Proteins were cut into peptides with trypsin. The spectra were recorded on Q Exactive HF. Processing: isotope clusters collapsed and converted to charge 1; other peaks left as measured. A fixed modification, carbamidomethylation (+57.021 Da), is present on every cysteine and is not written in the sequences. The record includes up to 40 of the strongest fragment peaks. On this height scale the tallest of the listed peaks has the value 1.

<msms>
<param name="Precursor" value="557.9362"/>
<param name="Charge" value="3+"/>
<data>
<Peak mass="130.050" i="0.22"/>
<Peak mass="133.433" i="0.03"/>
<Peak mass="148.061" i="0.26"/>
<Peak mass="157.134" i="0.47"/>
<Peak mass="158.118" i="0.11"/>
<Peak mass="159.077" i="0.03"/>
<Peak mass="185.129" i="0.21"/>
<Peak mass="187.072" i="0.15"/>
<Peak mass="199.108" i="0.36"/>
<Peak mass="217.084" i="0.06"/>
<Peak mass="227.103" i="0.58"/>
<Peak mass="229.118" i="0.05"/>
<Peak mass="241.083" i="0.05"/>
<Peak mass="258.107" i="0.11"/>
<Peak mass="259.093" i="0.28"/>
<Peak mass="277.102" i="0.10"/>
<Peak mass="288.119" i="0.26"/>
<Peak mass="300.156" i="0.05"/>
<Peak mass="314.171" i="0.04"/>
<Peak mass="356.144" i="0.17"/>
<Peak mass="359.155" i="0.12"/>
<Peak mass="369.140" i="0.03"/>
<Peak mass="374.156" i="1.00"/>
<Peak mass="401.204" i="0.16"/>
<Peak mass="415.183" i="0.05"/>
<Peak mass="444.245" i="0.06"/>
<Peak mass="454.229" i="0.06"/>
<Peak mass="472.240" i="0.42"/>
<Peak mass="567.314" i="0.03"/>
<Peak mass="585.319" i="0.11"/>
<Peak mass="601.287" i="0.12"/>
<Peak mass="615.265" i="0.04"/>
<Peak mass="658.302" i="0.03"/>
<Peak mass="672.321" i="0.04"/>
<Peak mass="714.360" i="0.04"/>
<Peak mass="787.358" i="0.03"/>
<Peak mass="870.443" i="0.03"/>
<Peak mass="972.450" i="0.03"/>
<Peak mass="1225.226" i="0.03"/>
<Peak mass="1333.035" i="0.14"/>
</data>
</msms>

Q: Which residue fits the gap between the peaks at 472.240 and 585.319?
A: The difference is 113.079, which corresponds to leucine or isoleucine (L/I), residue mass 113.084.

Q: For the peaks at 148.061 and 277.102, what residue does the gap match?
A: Taking the difference yields 129.041, in agreement with glutamate (E), residue mass 129.043.

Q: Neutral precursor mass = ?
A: Taking the proton mass 1.00728 off the m/z and then multiplying by 3 gives 1670.787 Da.

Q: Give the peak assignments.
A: 374.156: y3+, 227.103: int PE, 157.134: a2+, 472.240: b5+, 199.108: int PE-CO, 259.093: y2-H2O+, 288.119: int TDA, 148.061: y1+, 130.050: y1-H2O+, 185.129: b2+, 356.144: y3-H2O+, 401.204: b4+, 187.072: int DA, 585.319: b6+, 258.107: int EAG, 277.102: y2+, 444.245: a5+, 454.229: b5-H2O+, 217.084: int TD, 415.183: int GELD, 300.156: int DAI, 229.118: int LD, 314.171: int AIE, 714.360: b7+, 567.314: b6-H2O+, 159.077: int DA-CO

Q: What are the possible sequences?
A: AITDAIEAGELDVPEE
Estimated probability: 98%

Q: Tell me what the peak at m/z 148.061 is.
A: That's y1+ at m/z 148.061, in other words the last residue (E), charge 1+.

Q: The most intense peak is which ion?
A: m/z 374.156 is identified as y3+, representing the last 3 residues (PEE), charge 1+.